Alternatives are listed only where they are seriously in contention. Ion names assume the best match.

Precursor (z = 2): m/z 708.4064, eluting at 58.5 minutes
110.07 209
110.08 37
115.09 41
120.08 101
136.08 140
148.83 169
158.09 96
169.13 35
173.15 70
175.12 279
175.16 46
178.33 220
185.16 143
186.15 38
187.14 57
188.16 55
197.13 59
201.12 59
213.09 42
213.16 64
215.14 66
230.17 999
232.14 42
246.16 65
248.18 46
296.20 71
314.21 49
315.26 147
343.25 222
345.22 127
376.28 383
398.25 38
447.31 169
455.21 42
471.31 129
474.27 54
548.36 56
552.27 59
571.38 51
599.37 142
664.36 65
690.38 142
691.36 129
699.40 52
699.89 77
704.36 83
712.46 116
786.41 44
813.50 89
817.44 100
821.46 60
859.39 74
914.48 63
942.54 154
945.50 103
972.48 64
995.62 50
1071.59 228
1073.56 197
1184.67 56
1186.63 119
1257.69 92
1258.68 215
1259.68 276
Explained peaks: 175.12 (y1+ +R), 232.14 (y2+ +G), 345.22 (y3+ +I), 474.27 (y4+ +E), 704.36 (y6+ +TE), 817.44 (y7+ +L), 945.50 (y8+ +Q), 1073.56 (y9+ +Q), 343.25 (b1+ +[TMT6plex]-I), 471.31 (b2+ +Q), 599.37 (b3+ +Q), 712.46 (b4+ +L), 813.50 (b5+ +T), 942.54 (b6+ +E), 1071.59 (b7+ +E), 1184.67 (b8+ +I), 158.09 (y1-NH3+), 315.26 (a1+), 571.38 (a3+), 699.40 (parent-H2O++), 699.89 (parent-NH3++), 230.17 (whole tag)
Candidate sequences:
1. [TMT6plex]-IQQLTEEIGR (99%)
Chemical formula: C58[13C]4H107N16[15N]O20
Theoretical neutral mass: 1414.7983 Da
Mass error: -0.0 ppm
Intensity explained: 47%
From protein: Nucleoprotein TPR (TPR, P12270)
Protein positions: 1368-1377
Organism: Homo sapiens
Measured neutral mass: 1414.798 Da

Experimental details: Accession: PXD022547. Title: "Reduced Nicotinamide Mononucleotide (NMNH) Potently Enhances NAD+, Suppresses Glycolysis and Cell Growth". The sample analysed here came from Homo sapiens. Experimental condition: material: cultured cells. Protease: trypsin. The instrument in this experiment was Orbitrap Fusion Lumos; ions were fragmented by HCD.